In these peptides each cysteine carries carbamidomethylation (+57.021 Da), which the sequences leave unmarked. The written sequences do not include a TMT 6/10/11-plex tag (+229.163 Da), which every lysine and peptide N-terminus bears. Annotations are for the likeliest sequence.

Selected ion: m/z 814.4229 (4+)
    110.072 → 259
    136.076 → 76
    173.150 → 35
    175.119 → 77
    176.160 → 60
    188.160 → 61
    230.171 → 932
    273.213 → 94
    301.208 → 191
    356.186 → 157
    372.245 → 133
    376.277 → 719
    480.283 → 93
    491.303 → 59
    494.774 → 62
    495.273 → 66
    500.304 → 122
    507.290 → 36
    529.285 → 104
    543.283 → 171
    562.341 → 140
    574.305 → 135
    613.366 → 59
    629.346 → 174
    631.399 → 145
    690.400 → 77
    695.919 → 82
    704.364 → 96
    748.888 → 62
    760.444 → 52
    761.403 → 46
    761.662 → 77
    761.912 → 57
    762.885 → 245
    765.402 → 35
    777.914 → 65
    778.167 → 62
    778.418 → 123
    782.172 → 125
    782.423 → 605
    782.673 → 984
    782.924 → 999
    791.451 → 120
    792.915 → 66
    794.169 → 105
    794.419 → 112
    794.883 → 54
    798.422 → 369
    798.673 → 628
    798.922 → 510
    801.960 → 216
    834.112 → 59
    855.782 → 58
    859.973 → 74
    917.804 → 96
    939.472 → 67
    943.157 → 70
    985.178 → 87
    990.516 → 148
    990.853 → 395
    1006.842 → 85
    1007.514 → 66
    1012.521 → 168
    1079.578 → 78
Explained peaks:
mz,ion
376.28,y1 +K
491.30,y2 +D
562.34,y3 +A
690.40,y4 +Q
791.45,y5 +T
631.40,y7^2 +LK
695.92,y8^2 +E
760.44,y9^2 +E
301.21,b1 +A
372.25,b2 +A
500.30,b3 +Q
629.35,b4 +E
543.28,b8^2
794.88,b12^2
273.21,a1
798.42,precursor-CH4SO^4
230.17,tag ion
798.67,precursor-CH4SO^4 isotope
798.92,precursor-CH4SO^4 2nd isotope
Best candidate: AAQEANRDLM[+15.9949]QDM[+15.9949]EELKTQADK [very high, 99%]
Mods: oxidation on M10 and oxidation on M13 | Precursor mass error: +3.0 ppm | Share of listed intensity explained: 41% | Bond coverage: 14 of 21 | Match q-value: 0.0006 | Protein: CAP-Gly domain-containing linker protein 1 (Clip1, Q922J3) | Observed mass: 3253.662 Da

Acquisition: Source organism: Mus musculus. Recorded for this sample: strain: C57BL/6 background; material: tibialis anterior muscle; health: mixed: healthy and Duchenne muscular dystrophy models; multiplexed genotypes: wild type, mdx, mdx52 (3 mice each); fraction: IEF fraction 37. Digest: trypsin. Peptides were fragmented with HCD and the spectra were recorded on Q Exactive.